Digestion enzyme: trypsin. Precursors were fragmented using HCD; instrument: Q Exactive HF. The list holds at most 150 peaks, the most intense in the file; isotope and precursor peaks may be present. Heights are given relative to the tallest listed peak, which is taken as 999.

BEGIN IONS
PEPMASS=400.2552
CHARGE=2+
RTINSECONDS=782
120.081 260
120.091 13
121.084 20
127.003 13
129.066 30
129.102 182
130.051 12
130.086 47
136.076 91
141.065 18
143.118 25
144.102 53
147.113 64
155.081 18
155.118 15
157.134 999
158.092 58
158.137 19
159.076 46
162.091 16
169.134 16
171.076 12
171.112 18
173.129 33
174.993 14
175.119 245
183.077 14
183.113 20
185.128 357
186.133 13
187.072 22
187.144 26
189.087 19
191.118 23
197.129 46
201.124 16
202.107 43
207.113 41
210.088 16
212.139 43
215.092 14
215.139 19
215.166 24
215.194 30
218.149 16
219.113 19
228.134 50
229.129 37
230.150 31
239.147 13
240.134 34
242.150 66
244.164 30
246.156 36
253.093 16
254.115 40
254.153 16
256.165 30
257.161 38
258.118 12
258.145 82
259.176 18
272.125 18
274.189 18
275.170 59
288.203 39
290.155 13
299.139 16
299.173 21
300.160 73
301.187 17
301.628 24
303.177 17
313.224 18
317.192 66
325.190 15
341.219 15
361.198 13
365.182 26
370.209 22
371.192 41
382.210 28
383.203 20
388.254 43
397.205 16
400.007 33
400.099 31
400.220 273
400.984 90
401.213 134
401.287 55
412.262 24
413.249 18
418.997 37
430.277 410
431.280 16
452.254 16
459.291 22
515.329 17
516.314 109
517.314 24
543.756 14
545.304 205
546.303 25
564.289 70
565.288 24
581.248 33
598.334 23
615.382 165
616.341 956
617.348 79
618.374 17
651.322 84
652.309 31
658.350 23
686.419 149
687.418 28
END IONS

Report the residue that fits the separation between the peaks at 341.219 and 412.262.
It works out to 71.043, which fits alanine (A) (residue mass 71.037).

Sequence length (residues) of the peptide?
Peptide length = 8 residues.

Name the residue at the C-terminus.
K = lysine.

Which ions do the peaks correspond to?
147.11 [y1] | 275.17 [y2] | 388.25 [y3] | 459.29 [y4] | 230.15 [y4++] | 516.31 [y5] | 615.38 [y6] | 686.42 [y7] | 185.13 [b2] | 341.22 [b4] | 412.26 [b5] | 129.10 [y1-H2O] | 130.09 [y1-NH3] | 257.16 [y2-H2O] | 258.15 [y2-NH3] | 157.13 [a2] | 313.22 [a4] | 228.13 [int. AVG] | 242.15 [int. GAL] | 299.17 [int. AVGA] | 370.21 [int. GALQ] | 158.14 [a2 iso1] | 186.13 [b2 iso1] | 517.31 [y5 iso1] | 687.42 [y7 iso1]

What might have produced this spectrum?
LAVGALQK
Posterior probability: 99%